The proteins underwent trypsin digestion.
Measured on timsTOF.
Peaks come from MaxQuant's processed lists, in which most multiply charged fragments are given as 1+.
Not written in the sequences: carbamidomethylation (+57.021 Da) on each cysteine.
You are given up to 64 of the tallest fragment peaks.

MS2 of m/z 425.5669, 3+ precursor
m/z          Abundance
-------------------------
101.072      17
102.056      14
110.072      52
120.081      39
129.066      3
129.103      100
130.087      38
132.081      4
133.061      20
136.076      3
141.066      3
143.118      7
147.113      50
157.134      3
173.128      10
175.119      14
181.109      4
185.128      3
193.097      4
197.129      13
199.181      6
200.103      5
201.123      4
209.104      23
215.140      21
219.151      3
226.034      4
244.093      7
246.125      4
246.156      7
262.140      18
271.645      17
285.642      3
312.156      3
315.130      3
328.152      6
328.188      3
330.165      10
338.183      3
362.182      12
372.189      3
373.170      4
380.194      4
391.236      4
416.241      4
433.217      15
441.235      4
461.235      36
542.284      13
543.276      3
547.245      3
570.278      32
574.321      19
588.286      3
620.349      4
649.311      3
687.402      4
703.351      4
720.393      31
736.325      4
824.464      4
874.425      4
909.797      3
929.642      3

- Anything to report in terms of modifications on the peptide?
  None to report.

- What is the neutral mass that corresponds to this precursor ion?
  M = (m/z − 1.00728) × 3 = 1273.679 Da.

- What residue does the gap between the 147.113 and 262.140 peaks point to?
  Gap 115.027: aspartate (D), residue mass 115.027.

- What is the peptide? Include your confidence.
    ELHAHLLAQDK [99%]

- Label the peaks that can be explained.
  101.072 [Imm-Q] | 102.056 [a1] | 110.072 [Imm-H] | 129.103 [y1-H2O] | 130.087 [y1-NH3] | 147.113 [y1] | 157.134 [int LA-CO] | 181.109 [int HA-CO] | 185.128 [int LA] | 200.103 [int AQ] | 209.104 [int HA] | 215.140 [a2] | 244.093 [int QD] | 262.140 [y2] | 285.642 [b5-H2O++] | 315.130 [int AQD] | 362.182 [b3-H2O] | 372.189 [y3-H2O] | 373.170 [y3-NH3] | 380.194 [b3] | 433.217 [b4-H2O] | 461.235 [y4] | 570.278 [b5-H2O] | 574.321 [y5] | 588.286 [b5] | 687.402 [y6] | 824.464 [y7]

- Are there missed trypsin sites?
  The peptide contains none.

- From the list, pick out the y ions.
  y1, y2, y4, y5, y6 and y7.

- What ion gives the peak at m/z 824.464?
  At m/z 824.464: y7, corresponding to the last 7 residues (HLLAQDK), charge 1+.